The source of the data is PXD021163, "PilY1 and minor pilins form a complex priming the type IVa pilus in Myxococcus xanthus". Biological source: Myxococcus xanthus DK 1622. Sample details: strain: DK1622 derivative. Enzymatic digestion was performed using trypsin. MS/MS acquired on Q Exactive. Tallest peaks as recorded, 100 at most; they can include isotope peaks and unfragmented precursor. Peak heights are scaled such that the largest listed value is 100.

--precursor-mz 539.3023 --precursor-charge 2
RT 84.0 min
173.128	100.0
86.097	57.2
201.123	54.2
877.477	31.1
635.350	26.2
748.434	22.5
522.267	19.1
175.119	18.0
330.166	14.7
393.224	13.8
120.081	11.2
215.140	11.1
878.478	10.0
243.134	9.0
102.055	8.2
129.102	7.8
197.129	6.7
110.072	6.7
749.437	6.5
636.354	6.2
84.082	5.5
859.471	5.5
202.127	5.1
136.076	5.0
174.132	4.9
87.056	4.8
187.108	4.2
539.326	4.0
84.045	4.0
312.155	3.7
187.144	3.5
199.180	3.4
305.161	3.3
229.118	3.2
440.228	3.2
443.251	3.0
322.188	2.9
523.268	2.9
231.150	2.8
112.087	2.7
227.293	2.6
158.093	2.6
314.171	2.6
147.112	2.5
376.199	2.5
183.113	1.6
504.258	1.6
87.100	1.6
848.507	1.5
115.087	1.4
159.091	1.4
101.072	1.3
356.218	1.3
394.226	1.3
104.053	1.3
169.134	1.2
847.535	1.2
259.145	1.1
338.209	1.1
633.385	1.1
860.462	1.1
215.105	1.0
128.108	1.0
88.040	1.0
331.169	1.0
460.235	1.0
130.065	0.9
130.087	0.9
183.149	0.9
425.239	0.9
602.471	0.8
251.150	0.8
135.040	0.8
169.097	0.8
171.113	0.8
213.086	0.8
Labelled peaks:
mz,ion
175.12,y(1)
322.19,y(2)
393.22,y(3)
522.27,y(4)
635.35,y(5)
748.43,y(6)
877.48,y(7)
201.12,b(2)
330.17,b(3)
443.25,b(4)
158.09,y(1)-NH3
305.16,y(2)-NH3
376.20,y(3)-NH3
504.26,y(4)-H2O
859.47,y(7)-H2O
183.11,b(2)-H2O
312.16,b(3)-H2O
425.24,b(4)-H2O
173.13,a(2)
215.14,int. LE-CO
243.13,int. LE
314.17,int. LEA
338.21,int. LEL-H2O
356.22,int. LEL
84.05,immonium E-H2O
86.10,immonium L/I
102.06,immonium E
112.09,immonium R-NH3
120.08,immonium F
87.10,immonium L/I iso1
174.13,a(2) iso1
202.13,b(2) iso1
331.17,b(3) iso1
394.23,y(3) iso1
523.27,y(4) iso1
636.35,y(5) iso1
749.44,y(6) iso1
878.48,y(7) iso1
Call: SLELLEAFR
Reliability: almost certain
Modifications: none
Chemical formula: C49H80N12O15
Calculated monoisotopic mass: 1076.5866 Da
Error: +3.2 ppm
Explained intensity: 84%
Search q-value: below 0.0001
Residues the ladder does not order: S1-L2